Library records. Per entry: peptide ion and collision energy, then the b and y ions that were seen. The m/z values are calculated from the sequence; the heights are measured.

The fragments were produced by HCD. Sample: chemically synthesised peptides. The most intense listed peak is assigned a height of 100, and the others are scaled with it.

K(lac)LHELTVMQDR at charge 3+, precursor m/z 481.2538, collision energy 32
175.119 29 y1+
209.606 1 y3++
226.137 1 b3++
275.126 9 y4++
290.146 9 y2+
290.658 9 b4++
314.207 2 b2+
324.660 1 y5++
347.200 3 b5++
397.724 5 b6++
418.204 50 y3+
447.258 4 b7++
451.266 14 b3+
549.245 100 y4+
564.777 1 y9++
580.309 25 b4+
621.319 1 y10++
634.321 1 b10++
648.313 30 y5+
693.393 20 b5+
749.361 13 y6+
794.441 27 b6+
862.445 2 y7+
893.509 5 b7+
991.488 1 y8+

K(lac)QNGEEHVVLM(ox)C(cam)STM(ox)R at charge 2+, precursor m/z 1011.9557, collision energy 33
175.119 41 y1+
329.182 64 b2+
443.225 32 b3+
629.289 44 b5+
758.332 22 b6+
895.390 72 b7+
924.900 26 b15++
994.459 100 b8+
1093.527 88 b9+
1206.611 31 b10+

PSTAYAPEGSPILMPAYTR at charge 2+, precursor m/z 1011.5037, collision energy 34
175.119 6 y1+
185.092 4 b2+
276.167 1 y2+
286.140 9 b3+
357.177 14 b4+
439.230 1 y3+
520.240 9 b5+
591.277 5 b6+
607.320 20 y5+
716.369 2 y13++
738.360 7 y6+
751.887 1 y14++
817.373 1 b8+
851.444 4 y7+
961.426 1 b10+
1061.581 21 y9+
1148.613 4 y10+
1205.635 13 y11+
1334.677 5 y12+
1431.730 100 y13+
1502.767 26 y14+
1665.830 9 y15+
1736.868 2 y16+
1837.915 1 y17+

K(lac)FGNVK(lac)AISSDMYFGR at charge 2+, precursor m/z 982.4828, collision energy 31
175.119 87 y1+
232.140 24 y2+
348.192 47 b2+
379.209 40 y3+
405.213 32 b3+
519.256 29 b4+
545.301 9 b9++
618.325 41 b5+
646.330 5 b11++
673.313 61 y5+
818.441 8 b6+
866.916 2 b14++
875.372 16 y7+
889.478 10 b7+
895.427 6 b15++
962.404 100 y8+
1002.562 2 b8+
1075.488 55 y9+
1146.525 60 y10+
1346.641 87 y11+
1445.709 4 y12+
1559.752 7 y13+
1616.774 21 y14+

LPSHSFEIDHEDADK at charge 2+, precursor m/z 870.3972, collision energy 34
147.113 32 y1+
211.144 25 b2+
262.140 25 y2+
298.176 14 b3+
333.177 32 y3+
435.235 24 b4+
448.204 35 y4+
522.267 11 b5+
577.246 28 y5+
704.312 21 b12++
714.305 74 y6+
721.813 50 y12++
765.329 23 y13++
797.344 20 b14++
798.378 21 b7+
813.855 41 y14++
829.332 44 y7+
911.462 10 b8+
942.416 31 y8+
1026.489 28 b9+
1071.459 21 y9+
1163.548 10 b10+
1218.527 63 y10+
1292.591 8 b11+
1305.559 100 y11+
1407.618 8 b12+
1442.618 9 y12+
1529.650 33 y13+

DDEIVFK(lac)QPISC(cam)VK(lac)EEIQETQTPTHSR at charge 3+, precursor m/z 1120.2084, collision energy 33
175.119 18 y1+
231.061 33 b2+
262.151 10 y2+
360.104 100 b3+
399.210 6 y3+
473.188 34 b4+
572.256 15 b5+
597.310 47 y5+
698.358 17 y6+
826.417 8 y7+
919.441 8 b7+
927.464 24 y8+
1056.507 19 y9+
1184.565 25 y10+
1297.650 18 y11+
1426.692 9 y12+
1555.735 10 y13+
1755.851 11 y14+

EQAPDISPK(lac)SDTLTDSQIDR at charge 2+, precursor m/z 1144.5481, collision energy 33
175.119 52 y1+
290.146 21 y2+
329.146 1 b3+
531.289 11 y4+
563.275 3 b10++
618.321 1 y5+
727.854 1 b13++
774.381 13 y13++
874.439 12 y15++
1163.554 1 y10+
1250.586 1 y11+
1341.617 97 b12+
1454.701 100 b13+
1555.749 6 b14+